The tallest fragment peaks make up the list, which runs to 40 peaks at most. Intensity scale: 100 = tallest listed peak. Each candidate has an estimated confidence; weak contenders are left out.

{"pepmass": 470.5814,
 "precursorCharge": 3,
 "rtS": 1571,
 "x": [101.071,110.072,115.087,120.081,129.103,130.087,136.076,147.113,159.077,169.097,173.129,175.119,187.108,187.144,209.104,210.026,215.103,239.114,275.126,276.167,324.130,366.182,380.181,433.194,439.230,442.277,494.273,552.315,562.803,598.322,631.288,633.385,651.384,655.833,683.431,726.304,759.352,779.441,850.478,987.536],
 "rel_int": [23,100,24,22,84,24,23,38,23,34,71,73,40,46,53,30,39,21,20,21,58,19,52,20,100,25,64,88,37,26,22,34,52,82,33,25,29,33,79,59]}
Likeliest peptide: VDAHHAQVIYTR (confidence 99%)
Modified residues: none; Calculated monoisotopic mass: 1408.7211 Da; Precursor error: +0.9 ppm; Matched intensity: 66%; Bonds covered: 11 of 11; Observed mass: 1408.722 Da; Order taken from the database: none
Ion assignments:
y1 175.119
y2 276.167
y3 439.230
y4 552.315
y5 651.384
y6 779.441
y7 850.478
y8 987.536
y8++ 494.273
y9++ 562.803
y10++ 598.322
y11++ 655.833
b2 215.103
b7 759.352
b7++ 380.181
a2 187.108
internal AH 209.104
internal HH 275.126
internal DAH 324.130
Imm-Q 101.071
Imm-H 110.072
Imm-Y 136.076

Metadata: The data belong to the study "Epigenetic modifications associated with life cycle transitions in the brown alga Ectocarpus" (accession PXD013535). Origin (species): Ectocarpus siliculosus. Sample details: strain: Ec32; material: histones from isolated nuclei; extract: acid-extracted histones, SDS-PAGE gel band, protease digest. Digestion was done with trypsin. The fragmentation method was HCD, and the measurements were made on Q Exactive HF-X.